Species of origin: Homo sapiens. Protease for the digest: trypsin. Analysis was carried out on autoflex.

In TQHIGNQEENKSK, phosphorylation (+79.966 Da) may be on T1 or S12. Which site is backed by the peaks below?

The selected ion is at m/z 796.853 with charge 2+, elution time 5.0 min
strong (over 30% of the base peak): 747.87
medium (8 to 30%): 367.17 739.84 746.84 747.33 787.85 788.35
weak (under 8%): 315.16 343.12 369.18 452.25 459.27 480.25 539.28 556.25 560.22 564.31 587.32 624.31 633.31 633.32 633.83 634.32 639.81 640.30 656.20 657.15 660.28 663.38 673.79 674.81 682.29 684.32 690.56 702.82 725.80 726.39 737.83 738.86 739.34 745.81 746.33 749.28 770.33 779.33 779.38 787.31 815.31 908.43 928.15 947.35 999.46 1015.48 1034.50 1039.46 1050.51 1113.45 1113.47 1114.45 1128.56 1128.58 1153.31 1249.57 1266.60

Fits S12, not T1: b3 at 367.17, y4 at 556.25 and b11++ at 640.30. The residue carrying it is S12: TQHIGNQEENKS[Phospho]K.

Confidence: 99%
Annotation: 747.87 -> precursor-H3PO4++, 788.35 -> precursor-NH3++, 787.85 -> precursor-H2O++, 367.17 -> b3, 640.30 -> b11++, 556.25 -> y4, 779.38 -> b7, 1015.48 -> y9-H3PO4, 480.25 -> b4, 673.79 -> y11-NH3++, 746.33 -> y12++, 633.31 -> b6-H2O, 682.29 -> y11++, 1128.56 -> y10-H3PO4, 587.32 -> y5-H3PO4, 1113.45 -> y9, 737.83 -> y12-NH3++, 908.43 -> b8, 674.81 -> b12-H3PO4++